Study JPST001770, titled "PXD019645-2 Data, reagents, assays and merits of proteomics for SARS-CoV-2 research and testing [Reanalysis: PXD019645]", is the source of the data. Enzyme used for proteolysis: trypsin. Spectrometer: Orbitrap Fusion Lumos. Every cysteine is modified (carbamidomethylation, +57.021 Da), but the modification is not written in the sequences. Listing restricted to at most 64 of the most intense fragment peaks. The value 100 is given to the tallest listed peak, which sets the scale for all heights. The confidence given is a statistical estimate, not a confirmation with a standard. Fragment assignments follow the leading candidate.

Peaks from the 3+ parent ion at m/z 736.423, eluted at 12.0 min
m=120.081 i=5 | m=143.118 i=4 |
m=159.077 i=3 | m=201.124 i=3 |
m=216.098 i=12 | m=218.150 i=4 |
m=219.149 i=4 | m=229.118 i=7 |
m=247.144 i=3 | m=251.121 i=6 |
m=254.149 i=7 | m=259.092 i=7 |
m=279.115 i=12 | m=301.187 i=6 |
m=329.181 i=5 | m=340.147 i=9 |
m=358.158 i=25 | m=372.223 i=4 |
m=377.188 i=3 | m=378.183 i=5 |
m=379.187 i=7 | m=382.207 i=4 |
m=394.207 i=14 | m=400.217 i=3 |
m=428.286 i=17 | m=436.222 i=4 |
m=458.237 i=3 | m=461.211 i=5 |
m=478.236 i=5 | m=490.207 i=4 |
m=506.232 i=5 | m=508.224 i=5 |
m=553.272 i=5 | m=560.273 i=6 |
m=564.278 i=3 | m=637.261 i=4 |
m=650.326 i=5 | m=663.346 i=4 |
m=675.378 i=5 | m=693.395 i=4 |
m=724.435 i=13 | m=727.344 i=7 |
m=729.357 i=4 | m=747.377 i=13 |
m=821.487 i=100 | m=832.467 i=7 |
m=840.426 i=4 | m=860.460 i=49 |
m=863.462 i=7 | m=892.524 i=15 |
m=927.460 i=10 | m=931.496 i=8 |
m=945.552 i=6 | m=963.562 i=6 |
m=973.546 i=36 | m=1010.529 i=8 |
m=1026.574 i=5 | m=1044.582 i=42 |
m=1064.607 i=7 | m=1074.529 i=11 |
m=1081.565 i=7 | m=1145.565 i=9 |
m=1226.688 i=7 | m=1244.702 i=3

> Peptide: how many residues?
Number of residues: 23.

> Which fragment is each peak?
* 159.077 = SA internal
* 201.124 = b2
* 216.098 = SAG internal
* 218.150 = y2
* 394.207 = PPAQ internal
* 428.286 = y4
* 478.236 = b5-H2O
* 553.272 = b6
* 650.326 = b7
* 724.435 = y7
* 747.377 = b8
* 821.487 = y8
* 832.467 = a9
* 860.460 = b9
* 892.524 = y9
* 945.552 = a10
* 963.562 = y10
* 973.546 = b10
* 1026.574 = b11-H2O
* 1044.582 = b11
* 1064.607 = y11
* 1226.688 = b13-H2O
* 1244.702 = b13

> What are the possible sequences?
* SLHSAGPPLLAVTAAPPAQPLAK | very strong

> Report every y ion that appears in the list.
y2, y4, y7, y8, y9, y10 and y11.

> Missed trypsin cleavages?
Zero missed sites.

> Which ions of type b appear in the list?
b2, b6, b7, b8, b9, b10, b11 and b13.